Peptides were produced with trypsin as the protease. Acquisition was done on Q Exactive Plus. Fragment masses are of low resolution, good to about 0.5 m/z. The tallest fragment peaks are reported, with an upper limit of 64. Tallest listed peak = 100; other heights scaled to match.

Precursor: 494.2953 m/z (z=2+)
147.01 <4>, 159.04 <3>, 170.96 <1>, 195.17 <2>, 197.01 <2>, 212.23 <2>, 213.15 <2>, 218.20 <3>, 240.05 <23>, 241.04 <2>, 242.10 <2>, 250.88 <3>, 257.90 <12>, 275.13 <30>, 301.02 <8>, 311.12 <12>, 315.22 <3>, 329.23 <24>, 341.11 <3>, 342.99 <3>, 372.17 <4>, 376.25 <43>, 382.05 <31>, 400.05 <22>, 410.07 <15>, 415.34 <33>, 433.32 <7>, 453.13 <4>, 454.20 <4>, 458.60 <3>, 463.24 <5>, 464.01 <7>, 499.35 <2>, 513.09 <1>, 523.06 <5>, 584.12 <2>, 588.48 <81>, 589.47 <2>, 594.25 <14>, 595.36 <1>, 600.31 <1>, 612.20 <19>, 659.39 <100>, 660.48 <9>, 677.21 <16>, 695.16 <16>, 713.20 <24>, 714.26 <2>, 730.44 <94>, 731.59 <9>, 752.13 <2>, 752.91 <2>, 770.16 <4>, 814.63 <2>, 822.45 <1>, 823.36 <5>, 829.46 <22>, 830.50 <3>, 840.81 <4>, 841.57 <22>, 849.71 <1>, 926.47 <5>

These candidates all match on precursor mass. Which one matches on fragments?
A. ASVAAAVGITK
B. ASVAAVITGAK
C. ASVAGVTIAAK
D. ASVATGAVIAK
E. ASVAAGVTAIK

B, peptide ASVAAVITGAK. For the b and y ions, the match counts are 12 for A, 19 for B, 12 for C, 13 for D and 12 for E.

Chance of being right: 99%
Annotation:
mz,ion
147.01,y1
159.04,b2
218.20,y2
240.05,b3-H2O
257.90,b3
275.13,y3
301.02,a4
311.12,b4-H2O
329.23,b4
372.17,a5
376.25,y4
382.05,b5-H2O
400.05,b5
415.34,y9^2+
499.35,b6
588.48,y6
589.47,y6 13C
594.25,b7-H2O
595.36,b7-H2O 13C
612.20,b7
659.39,y7
660.48,y7 13C
713.20,b8
714.26,b8 13C
730.44,y8
731.59,y8 13C
823.36,b10-H2O
829.46,y9
830.50,y9 13C
841.57,b10